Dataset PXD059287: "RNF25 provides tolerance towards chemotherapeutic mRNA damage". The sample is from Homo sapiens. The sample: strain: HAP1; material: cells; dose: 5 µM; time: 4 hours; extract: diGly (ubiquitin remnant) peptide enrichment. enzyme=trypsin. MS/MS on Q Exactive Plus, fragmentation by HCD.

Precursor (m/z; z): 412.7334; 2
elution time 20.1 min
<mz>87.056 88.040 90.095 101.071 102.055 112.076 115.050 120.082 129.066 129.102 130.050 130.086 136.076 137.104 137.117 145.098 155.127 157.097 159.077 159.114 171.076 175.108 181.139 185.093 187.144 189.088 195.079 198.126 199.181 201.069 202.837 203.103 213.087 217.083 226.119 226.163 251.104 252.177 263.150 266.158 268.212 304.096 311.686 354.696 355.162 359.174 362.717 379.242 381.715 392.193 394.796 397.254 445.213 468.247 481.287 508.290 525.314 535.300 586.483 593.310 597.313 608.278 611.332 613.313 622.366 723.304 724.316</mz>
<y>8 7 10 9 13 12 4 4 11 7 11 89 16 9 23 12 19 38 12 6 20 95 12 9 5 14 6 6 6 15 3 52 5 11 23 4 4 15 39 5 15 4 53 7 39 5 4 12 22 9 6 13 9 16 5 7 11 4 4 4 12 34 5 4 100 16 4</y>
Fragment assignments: imm(Q) (101.071) | imm(E) (102.055) | y(1)-H2O (137.117) | y(1) (155.127) | a(2) (175.108) | b(2)-H2O (185.093) | b(2) (203.103) | y(2) (268.212) | y(5)++ (311.686) | int PQE (355.162) | y(3)-H2O (379.242) | y(3) (397.254) | int PQEL (468.247) | y(4)-NH3 (508.290) | y(4) (525.314) | y(5) (622.366)
Likeliest peptide: TTPQELK[+8.0142]
Estimated probability: 80%
Other possibilities: TTPQEIK[+8.0142] (confidence 20%)
Leucine and isoleucine cannot be told apart here.